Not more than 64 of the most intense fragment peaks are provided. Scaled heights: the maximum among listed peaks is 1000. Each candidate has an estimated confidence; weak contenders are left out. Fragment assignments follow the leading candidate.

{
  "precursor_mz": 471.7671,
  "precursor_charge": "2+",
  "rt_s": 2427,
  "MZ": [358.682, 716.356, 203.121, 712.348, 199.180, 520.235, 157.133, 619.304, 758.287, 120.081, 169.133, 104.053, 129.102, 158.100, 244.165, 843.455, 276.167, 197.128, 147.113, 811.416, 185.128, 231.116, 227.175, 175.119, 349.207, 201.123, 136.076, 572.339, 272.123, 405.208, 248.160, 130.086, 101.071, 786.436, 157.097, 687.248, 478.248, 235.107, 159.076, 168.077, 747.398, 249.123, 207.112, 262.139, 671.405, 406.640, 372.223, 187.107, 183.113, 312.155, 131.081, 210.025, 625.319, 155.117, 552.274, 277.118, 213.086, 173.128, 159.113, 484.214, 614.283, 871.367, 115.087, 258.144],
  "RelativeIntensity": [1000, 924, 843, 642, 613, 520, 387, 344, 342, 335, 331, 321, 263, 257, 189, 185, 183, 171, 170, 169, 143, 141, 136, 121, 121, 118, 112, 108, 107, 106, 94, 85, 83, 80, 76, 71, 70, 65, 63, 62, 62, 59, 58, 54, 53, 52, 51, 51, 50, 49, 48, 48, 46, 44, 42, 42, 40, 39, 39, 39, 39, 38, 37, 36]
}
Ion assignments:
147.113	y1 +K
244.165	y2 +P
372.223	y4 +GA
572.339	y6 +SL
671.405	y7 +V
786.436	y8 +D
843.455	y9 +G
157.097	b2 +VG
272.123	b3 +D
130.086	y1-17
129.102	a2
Interpretation: VGDVSLGAPK
ID confidence: 0.90
Runners-up: LIPVDETR (prob. 0.05)
Different peptides fit this precursor.
PTMs: none
Precursor error: +1.5 ppm
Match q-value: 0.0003
Measured neutral mass: 941.520 Da
Order not fixed by the main ion series: S5-L6, G7-A8
Further peaks fit a co-eluting peptide: MVSFETTK (2+), giving b2 231.116, y2 248.160, y3 349.207, y4 478.248, y5 625.319, y6 712.348, y7 811.416

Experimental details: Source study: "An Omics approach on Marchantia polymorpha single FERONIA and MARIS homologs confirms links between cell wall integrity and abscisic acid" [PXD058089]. Sample source (organism): Marchantia polymorpha. Sample details: run type: fraction series; material: thallus with rhizoids; pooled conditions: Tak-1, Tak-2, Mpfer-1, Mpmri-1; extract: strong cation exchange fractionation; fraction: SCX fraction 5. The peptides come from proteins digested with trypsin. Acquisition details: instrument Q Exactive Plus, fragmentation HCD.